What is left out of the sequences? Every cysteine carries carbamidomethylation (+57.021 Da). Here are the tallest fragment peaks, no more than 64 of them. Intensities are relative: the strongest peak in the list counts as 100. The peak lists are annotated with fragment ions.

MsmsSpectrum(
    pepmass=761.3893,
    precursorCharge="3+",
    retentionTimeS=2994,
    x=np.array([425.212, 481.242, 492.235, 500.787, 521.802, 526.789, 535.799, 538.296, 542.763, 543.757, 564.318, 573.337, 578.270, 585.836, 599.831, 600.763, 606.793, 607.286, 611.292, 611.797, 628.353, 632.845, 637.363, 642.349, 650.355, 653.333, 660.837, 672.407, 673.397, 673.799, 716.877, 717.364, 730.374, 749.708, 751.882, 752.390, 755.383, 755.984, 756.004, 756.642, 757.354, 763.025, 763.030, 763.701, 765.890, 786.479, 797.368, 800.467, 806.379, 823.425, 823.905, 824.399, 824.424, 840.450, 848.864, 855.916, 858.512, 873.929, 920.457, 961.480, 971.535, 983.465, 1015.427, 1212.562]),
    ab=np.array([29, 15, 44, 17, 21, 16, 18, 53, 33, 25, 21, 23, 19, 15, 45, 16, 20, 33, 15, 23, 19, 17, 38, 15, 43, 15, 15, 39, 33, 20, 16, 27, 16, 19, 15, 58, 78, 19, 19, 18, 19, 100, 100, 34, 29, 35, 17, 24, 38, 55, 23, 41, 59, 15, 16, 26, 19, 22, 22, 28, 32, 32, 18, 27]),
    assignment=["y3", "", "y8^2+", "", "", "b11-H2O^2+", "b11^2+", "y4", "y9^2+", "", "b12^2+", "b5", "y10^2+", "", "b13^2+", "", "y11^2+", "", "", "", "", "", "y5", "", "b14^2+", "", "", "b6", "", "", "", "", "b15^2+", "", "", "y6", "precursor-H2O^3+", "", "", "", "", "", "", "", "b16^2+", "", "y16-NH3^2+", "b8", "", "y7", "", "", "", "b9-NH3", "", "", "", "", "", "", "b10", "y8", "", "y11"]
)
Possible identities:
#1 MKVTIVGAGNVGATCADVISYR (prob. 99%)
Modifications: only the fixed ones
Elemental formula: C97H164N28O31S2
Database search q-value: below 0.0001
Source protein: Malate dehydrogenase (mdh, A0AAC9GGR4)
Order not fixed by the main ion series: M1-I5, G7-A8, G9-N10, S20-R22

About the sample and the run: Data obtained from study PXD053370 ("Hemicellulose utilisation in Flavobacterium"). The sample derives from Flavobacterium sp. F52. Sample details: material: whole cells; medium: minimal A medium with glucose. Cleavage enzyme: trypsin. Acquired on Orbitrap Fusion.